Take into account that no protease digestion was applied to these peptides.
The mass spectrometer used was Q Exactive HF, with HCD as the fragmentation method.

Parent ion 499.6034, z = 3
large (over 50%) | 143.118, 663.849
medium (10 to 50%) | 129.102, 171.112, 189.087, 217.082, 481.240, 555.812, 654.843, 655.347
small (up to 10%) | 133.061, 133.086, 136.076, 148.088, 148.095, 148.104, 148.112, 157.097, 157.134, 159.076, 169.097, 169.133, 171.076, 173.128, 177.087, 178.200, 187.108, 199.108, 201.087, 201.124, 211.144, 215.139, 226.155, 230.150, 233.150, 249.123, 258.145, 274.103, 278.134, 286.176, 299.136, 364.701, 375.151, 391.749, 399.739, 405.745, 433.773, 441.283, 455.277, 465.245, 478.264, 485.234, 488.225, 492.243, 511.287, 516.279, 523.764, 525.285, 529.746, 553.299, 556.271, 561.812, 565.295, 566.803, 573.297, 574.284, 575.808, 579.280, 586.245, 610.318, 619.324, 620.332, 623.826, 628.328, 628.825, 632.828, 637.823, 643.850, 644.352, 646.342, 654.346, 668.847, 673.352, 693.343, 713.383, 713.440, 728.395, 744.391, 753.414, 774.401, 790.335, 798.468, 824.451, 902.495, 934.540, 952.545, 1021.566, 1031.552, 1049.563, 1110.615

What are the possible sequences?
1. AVSEGTKAVTKFTSA: almost certain

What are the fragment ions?
143.118	a2
159.076	y2-H2O
169.097	int VS-H2O
171.076	int TS-H2O
171.112	b2
173.128	int VT-CO
177.087	y2
187.108	int VS
189.087	int TS
201.124	int VT
217.082	int SE
230.150	a3
249.123	int FT
258.145	b3
274.103	int SEG
278.134	y3
375.151	int SEGT
478.264	int TKFT
553.299	y5
555.812	y11 2+
620.332	y12 2+
654.346	y6
654.843	y13-H2O 2+
655.347	b7-H2O
663.849	y13 2+
673.352	b7
713.383	y14 2+
744.391	b8
753.414	y7
824.451	y8
934.540	y9-H2O
952.545	y9
1110.615	y11

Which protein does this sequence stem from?
Histone H2B (LOC112294493, A9SNM2), residues 124 to 138; it is shared, with other genes numbering 6.

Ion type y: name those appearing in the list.
y2, y3, y5, y6, y7, y8, y9, y11, y12, y13 and y14.

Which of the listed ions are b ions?
b2, b3, b7 and b8.